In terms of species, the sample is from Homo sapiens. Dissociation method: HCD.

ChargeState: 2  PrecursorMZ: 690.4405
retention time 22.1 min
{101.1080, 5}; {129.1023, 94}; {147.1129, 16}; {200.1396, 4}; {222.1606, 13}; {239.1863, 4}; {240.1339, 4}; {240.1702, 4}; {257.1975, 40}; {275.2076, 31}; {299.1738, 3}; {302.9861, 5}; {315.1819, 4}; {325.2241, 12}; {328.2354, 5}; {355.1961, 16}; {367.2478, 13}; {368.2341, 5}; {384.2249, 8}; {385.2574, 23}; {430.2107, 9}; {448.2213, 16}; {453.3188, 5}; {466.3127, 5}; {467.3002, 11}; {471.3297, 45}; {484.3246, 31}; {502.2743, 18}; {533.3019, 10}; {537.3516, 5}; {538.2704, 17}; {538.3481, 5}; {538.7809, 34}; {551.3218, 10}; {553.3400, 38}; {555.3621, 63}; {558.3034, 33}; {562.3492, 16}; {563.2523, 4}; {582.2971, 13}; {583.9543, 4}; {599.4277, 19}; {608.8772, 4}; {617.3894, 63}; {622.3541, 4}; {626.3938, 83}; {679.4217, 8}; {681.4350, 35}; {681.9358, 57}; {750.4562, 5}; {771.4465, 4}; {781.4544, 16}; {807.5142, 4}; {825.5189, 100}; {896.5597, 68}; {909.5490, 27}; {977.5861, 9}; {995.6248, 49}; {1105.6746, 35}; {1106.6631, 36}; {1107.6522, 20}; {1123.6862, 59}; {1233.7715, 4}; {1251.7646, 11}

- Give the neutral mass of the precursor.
  1378.866 Da [(m/z − 1.00728) × 2].

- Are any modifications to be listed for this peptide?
  None to report.

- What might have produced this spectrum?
  1) KKQVAPEKPVKK, probability 99%

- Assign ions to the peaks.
  101.1080: a1
129.1023: y1-H2O
147.1129: y1
239.1863: b2-H2O
240.1702: b2-NH3
257.1975: b2
275.2076: y2
299.1738: int. QVA
325.2241: int. KPV
355.1961: int. PEK
367.2478: b3-H2O
368.2341: b3-NH3
385.2574: b3
453.3188: y4-H2O
466.3127: b4-H2O
467.3002: b4-NH3
471.3297: y4
484.3246: b4
537.3516: b5-H2O
551.3218: int. PEKPV
553.3400: b10++
555.3621: b5
562.3492: y10++
599.4277: y5
608.8772: b11-NH3++
617.3894: b11++
626.3938: y11++
681.4350: prec-H2O++
681.9358: prec-NH3++
781.4544: b7
807.5142: y7-H2O
825.5189: y7
896.5597: y8
909.5490: b8
995.6248: y9
1105.6746: b10
1106.6631: y10-NH3
1123.6862: y10
1233.7715: b11

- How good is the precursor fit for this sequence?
  The error is +0.3 ppm relative to the theoretical m/z of 690.4403.

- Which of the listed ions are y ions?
  y1, y2, y4, y5, y7, y8, y9, y10 and y11.

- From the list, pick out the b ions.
  b2, b3, b4, b5, b7, b8, b10 and b11.